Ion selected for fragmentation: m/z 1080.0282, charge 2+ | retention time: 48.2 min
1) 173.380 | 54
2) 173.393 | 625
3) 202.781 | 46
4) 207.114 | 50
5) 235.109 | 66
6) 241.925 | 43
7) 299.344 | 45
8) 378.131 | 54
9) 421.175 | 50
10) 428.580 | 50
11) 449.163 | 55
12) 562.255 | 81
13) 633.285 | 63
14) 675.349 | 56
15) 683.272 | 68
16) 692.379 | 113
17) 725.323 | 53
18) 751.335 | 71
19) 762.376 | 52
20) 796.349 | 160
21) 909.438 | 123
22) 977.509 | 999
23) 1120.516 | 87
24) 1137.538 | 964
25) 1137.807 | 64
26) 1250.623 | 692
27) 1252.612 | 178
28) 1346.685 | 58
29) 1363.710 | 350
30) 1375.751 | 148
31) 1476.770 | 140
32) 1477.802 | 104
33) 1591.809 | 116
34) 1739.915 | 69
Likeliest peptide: AYADFDLLLC(cam)PTSPTTAFR
Confidence: 0.99
Modifications: carbamidomethylation on C10; Molecular formula: C98H147N23O30S; Error: +0.6 ppm; Cleavages seen: 9 of 18; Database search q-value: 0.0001; Observed mass: 2158.042 Da
Peaks accounted for: {"207.11": "a(2)", "235.11": "b(2)", "378.13": "internal DFD", "421.18": "b(4)", "675.35": "y(6)-NH3", "683.27": "b(6)", "692.38": "y(6)", "762.38": "y(7)-NH3", "796.35": "b(7)", "909.44": "b(8)", "977.51": "y(9)", "1120.52": "y(10)-NH3", "1137.54": "y(10)", "1250.62": "y(11)", "1346.69": "y(12)-NH3", "1363.71": "y(12)", "1476.77": "y(13)", "1591.81": "y(14)"}

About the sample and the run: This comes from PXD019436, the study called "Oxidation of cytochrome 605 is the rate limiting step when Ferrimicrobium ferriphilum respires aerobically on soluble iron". The sample comes from Ferrimicrobium acidiphilum DSM 19497. Experimental condition: run type: fraction series; strain: DSM 19497; material: cells; fraction: basic reverse phase fraction 02. The digestion used trypsin. MS instrument: Orbitrap Fusion | fragmentation: HCD.